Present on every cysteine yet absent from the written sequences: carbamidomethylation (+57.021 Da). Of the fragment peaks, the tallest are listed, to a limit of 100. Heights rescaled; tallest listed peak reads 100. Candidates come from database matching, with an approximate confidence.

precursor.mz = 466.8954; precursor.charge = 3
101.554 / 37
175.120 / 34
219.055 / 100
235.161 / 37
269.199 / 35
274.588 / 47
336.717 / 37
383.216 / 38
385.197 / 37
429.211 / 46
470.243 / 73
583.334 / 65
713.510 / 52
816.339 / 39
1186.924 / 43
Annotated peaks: 175.120 = y1 +R, 383.216 = y3 +HA, 470.243 = y4 +S, 583.334 = y5 +L, 429.211 = b4, 816.339 = b8
Candidate: KANDGQSDLSHAR - 0.90
Modifications: none | Mass error: -0.3 ppm | Share of listed intensity explained: 41% | Bond coverage: 5 of 12 | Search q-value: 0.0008 | Order not fixed by the main ion series: K1-D4, G5-D8, H11-A12

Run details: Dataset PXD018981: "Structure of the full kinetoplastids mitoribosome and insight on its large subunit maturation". Species in the dataset: Leishmania tarentolae and Trypanosoma cruzi cruzi. Cleavage enzyme: trypsin. The mass spectrometer used for acquisition was Q Exactive.